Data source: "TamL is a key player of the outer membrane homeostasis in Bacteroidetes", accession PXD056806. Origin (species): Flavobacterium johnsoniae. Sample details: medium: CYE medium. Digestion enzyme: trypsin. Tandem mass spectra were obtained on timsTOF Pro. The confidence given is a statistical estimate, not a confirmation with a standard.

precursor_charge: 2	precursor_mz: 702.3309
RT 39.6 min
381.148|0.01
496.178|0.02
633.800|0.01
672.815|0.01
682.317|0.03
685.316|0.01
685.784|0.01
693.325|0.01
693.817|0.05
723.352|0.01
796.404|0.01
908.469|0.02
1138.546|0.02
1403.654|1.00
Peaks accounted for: y6 = 682.317; y8 = 908.469; y10 = 1138.546; y11++ = 633.800; b3 = 381.148; b4 = 496.178; parent-H2O++ = 693.325; parent-NH3++ = 693.817; parent = 1403.654
Best match: HQDDIISGEFSR - 90%
Calculated monoisotopic mass: 1402.6477 Da
Precursor error: -0.3 ppm
Bond coverage: 5 of 11
Protein: Ketol-acid reductoisomerase (NADP(+)) (ilvC, A5FFY3)
Organism: Flavobacterium johnsoniae
Precursor neutral mass: 1402.647 Da